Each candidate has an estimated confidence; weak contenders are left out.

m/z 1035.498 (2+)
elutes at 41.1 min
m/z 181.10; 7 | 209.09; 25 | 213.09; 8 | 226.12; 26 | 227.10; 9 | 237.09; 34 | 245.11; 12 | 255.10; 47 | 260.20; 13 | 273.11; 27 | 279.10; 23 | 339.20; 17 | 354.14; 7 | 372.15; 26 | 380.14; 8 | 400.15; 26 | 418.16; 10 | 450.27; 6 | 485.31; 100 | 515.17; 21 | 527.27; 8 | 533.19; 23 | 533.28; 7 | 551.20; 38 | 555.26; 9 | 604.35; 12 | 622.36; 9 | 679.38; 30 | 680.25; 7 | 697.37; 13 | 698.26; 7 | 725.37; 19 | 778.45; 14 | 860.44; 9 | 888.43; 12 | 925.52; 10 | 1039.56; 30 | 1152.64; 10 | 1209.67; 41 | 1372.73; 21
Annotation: y(2) 260.20, y(4) 485.31, y(5) 622.36, y(6) 679.38, y(7) 778.45, y(8) 925.52, y(9) 1039.56, y(10) 1152.64, y(11) 1209.67, y(12) 1372.73, b(2) 273.11, b(4) 551.20, b(5) 698.26, b(2)-H2O 255.10, b(3)-H2O 418.16, b(4)-H2O 533.19, b(5)-H2O 680.25, a(2) 245.11, int(PQ) 226.12, int(YD) 279.10, int(PQL) 339.20, int(TYD) 380.14
Proposed peptides:
#1 [Acetyl]-ETYDFYGINFVGHPQLK: high
Modified residues: acetylation on the N-terminus
Theoretical neutral mass: 2068.9894 Da
Bond coverage: 12 of 16
Species: Flavobacterium johnsoniae
Observed mass: 2068.981 Da

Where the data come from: Sample organism: Flavobacterium johnsoniae UW101. The sample: strain: UW101; material: soluble fraction; extract: SDS-PAGE gel bands, trypsin digest. Digestion of the proteins employed trypsin. Source instrument: Orbitrap Fusion Lumos.